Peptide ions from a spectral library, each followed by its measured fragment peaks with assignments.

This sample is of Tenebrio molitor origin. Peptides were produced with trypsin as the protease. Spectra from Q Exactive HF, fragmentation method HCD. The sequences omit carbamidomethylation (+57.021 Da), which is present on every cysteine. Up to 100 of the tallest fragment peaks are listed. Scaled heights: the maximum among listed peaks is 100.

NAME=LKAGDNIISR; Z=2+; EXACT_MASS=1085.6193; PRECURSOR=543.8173
110.0717/5 | 129.1025/100 |
130.0864/2 | 136.0758/3 |
143.1180/2 | 147.1129/3 |
155.1177/1 | 157.0971/1 |
158.0923/1 y1-NH3 | 171.1125/1 |
175.1188/5 y1 | 182.1292/1 |
185.1649/2 | 197.1638/2 |
199.1814/2 | 200.1396/1 internal KA |
225.1597/3 b2-NH3 | 226.1565/2 |
228.1343/7 internal NI | 242.1510/1 |
242.1861/11 b2 | 244.0766/1 |
245.1238/1 y2-NH3 | 257.1608/2 internal KAG |
258.1435/1 | 262.1507/4 y2 |
273.1350/1 | 275.1718/1 |
285.1562/1 | 295.2134/1 b3-H2O |
301.1297/1 | 302.5858/1 |
313.2232/3 b3 | 372.1850/1 internal KAGD |
375.2343/3 y3 | 400.1836/1 internal GDNI |
443.2237/1 | 454.1944/1 |
471.2201/2 | 478.2706/1 y9-H2O++ |
478.7616/3 y9-NH3++ | 485.3468/2 |
487.2755/23 y9++ | 501.3411/2 |
556.2898/1 | 602.3628/16 y5 |
717.3843/3 y6 | 743.3464/2 |
774.4100/23 y7 | 785.4557/2 |
814.3740/1 | 827.4412/2 y8-H2O |
828.4337/2 | 845.4481/90 y8 |
855.4356/1 | 860.4605/2 |
973.5430/3 y9
Estimated confidence: 0.99

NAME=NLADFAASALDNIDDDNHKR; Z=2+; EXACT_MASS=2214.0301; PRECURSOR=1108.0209
110.0716/32 imm H | 120.0810/31 imm F |
126.0554/15 | 129.1023/71 |
136.0762/22 | 138.0553/25 |
147.1133/15 | 168.0664/16 |
175.1190/65 y1 | 181.0973/10 |
183.1125/10 | 200.1396/81 a2 |
204.0869/32 | 212.1402/16 |
223.1088/14 | 228.1342/100 b2 |
251.1037/11 | 257.1619/27 |
282.1463/15 b3-NH3 | 285.1581/11 |
297.1574/12 | 299.1710/37 b3 |
300.1575/10 internal LAD | 302.5670/26 |
303.2155/14 y2 | 334.1415/20 internal ADF |
380.1479/18 | 397.1737/15 b4-NH3 |
403.2340/11 | 405.1809/16 internal ADFA |
414.1973/49 b4 | 430.2454/18 |
440.2151/11 | 440.2769/12 y3 |
474.1968/13 | 476.2159/11 |
516.2484/10 | 517.2712/22 |
533.2784/16 | 544.2453/17 b5-NH3 |
554.3188/61 y4 | 561.2709/20 b5 |
587.2859/16 | 615.2853/20 b6-NH3 |
618.3191/26 | 632.3054/28 b6 |
658.3231/14 | 669.3446/45 y5 |
670.3397/14 | 686.3144/25 b7-NH3 |
703.2311/11 | 703.3464/15 b7 |
731.4086/22 | 772.3737/15 b8-H2O |
773.3620/12 | 784.3699/60 y6 |
790.3694/14 b8 | 792.3834/17 y14++ |
827.9069/15 y15++ | 828.4090/19 y15++ isotope |
843.4068/12 b9-H2O | 844.4976/11 |
891.9585/11 | 899.4005/45 y7 |
901.4301/21 y16++ | 902.4462/18 |
959.4417/11 | 994.4656/15 y18++ |
1012.4813/20 y8 | 1056.0170/14 |
1089.5775/16 | 1090.5736/22 |
1091.5635/15 | 1098.5413/11 |
1099.0110/11 precursor-H2O++ | 1099.5024/43 precursor-NH3++ |
1100.5306/12 | 1101.6346/12 |
1126.5262/71 y9 | 1224.5477/11 y10-NH3 |
1241.5485/69 y10 | 1298.6536/22 b13-H2O |
1331.6862/11 | 1354.6321/62 y11 |
1425.6672/48 y12 | 1435.7487/13 |
1445.7277/18 | 1463.7617/10 |
1512.7068/83 y13 | 1544.8074/13 |
1567.7236/11 | 1583.7527/72 y14 |
1584.7347/43 | 1631.8364/11 |
1637.7571/11 y15-NH3 | 1654.7748/44 y15 |
1801.8558/17 y16 | 1858.9482/13 |
1916.8965/15 y17 | 1956.9294/12
Estimated confidence: 0.99

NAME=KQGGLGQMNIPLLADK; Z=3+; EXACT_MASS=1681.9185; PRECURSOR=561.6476
110.0717/21 | 120.0810/37 b2-H2O++ |
129.0661/5 | 129.1024/40 y1-H2O |
130.0653/4 | 130.0866/15 y1-NH3 |
136.0760/17 | 143.1178/15 internal GL-CO |
147.1128/23 y1 | 157.1335/3 internal LA-CO |
159.0915/3 | 169.0609/4 |
169.1336/3 | 171.1126/7 internal GL |
171.1491/5 | 175.1192/9 |
176.1070/4 | 183.1492/15 internal IP-CO |
185.0919/4 | 185.1289/4 internal LA |
186.0877/10 internal QG | 197.1285/47 |
199.1807/4 | 200.1395/15 internal NI-CO |
201.1236/7 | 211.1440/21 internal IP |
213.0874/6 | 215.1391/3 |
221.1280/3 | 226.1192/3 |
228.1346/7 internal NI | 231.1142/3 |
233.1650/10 | 240.1345/4 b2-NH3 |
244.1649/4 | 246.0914/11 internal MN |
251.1509/3 | 252.1074/4 |
254.1499/8 | 257.1622/4 b2 |
262.1396/11 y2 | 275.1725/6 |
279.6712/4 | 282.1465/3 |
286.1394/9 | 299.1714/5 internal LGQ |
302.5542/4 | 311.1725/4 |
324.2285/19 internal IPL | 328.7020/16 y6++ |
333.1766/21 y3 | 335.1898/5 b7++ |
354.1938/4 | 362.7069/3 |
367.1353/4 | 369.2228/3 |
376.2179/6 | 395.2664/8 internal PLLA |
396.1903/4 | 397.1769/5 |
432.7243/3 | 446.2614/24 y4 |
482.2618/20 | 483.2571/7 |
484.2894/10 b5 | 501.3172/4 |
510.2968/16 | 514.2690/3 b10++ |
523.2904/7 | 541.3176/9 |
544.2620/5 | 558.3347/10 |
559.3447/16 y5 | 567.3515/6 |
595.3469/20 | 608.3199/4 |
638.3851/5 y6-H2O | 651.3582/4 b7-H2O |
652.3434/8 b7-NH3 | 656.3990/100 y6 |
665.3427/6 | 669.3683/39 b7 |
722.8531/4 | 723.3634/5 |
727.3757/13 | 769.4833/9 y7 |
771.3760/9 | 783.3895/5 b8-NH3 |
784.5031/3 | 800.4089/10 b8 |
826.4052/3 | 859.4910/4 |
860.4896/7 | 864.4325/7 |
883.5303/10 y8 | 897.4286/8 b9-NH3 |
914.4521/29 b9 | 965.4869/8 |
1014.5715/5 y9 | 1078.5642/3
Estimated confidence: 0.99